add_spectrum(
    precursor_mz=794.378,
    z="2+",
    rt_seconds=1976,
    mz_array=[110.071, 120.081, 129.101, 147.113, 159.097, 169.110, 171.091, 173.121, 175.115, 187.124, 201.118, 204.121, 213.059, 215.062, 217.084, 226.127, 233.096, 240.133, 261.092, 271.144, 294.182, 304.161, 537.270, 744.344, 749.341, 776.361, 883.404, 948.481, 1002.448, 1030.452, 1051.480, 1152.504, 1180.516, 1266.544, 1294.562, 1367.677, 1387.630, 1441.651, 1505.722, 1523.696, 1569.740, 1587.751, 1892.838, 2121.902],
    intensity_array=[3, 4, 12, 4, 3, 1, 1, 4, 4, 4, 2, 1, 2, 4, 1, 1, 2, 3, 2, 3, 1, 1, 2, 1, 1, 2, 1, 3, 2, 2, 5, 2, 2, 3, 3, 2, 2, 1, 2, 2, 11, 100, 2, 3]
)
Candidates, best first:
#1 SIYGDRFPDENFK	0.90
PTMs: none
Elemental formula: C72H102N18O23
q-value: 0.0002
Ions assigned: imm F at 120.081 | y1 at 147.113 | y2 at 294.182 | y4 at 537.270 | y6 at 749.341 | b9 at 1051.480 | b10 at 1180.516 | b11 at 1294.562 | y11 at 1387.630 | b12 at 1441.651 | p at 1587.751

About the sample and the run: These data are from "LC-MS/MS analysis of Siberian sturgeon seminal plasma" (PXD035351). Organism: Acipenser baerii. Sample details: material: seminal plasma; treatment: LH-RH injection. Protein cleavage by trypsin. What were the spectra measured on? Orbitrap Exploris 480.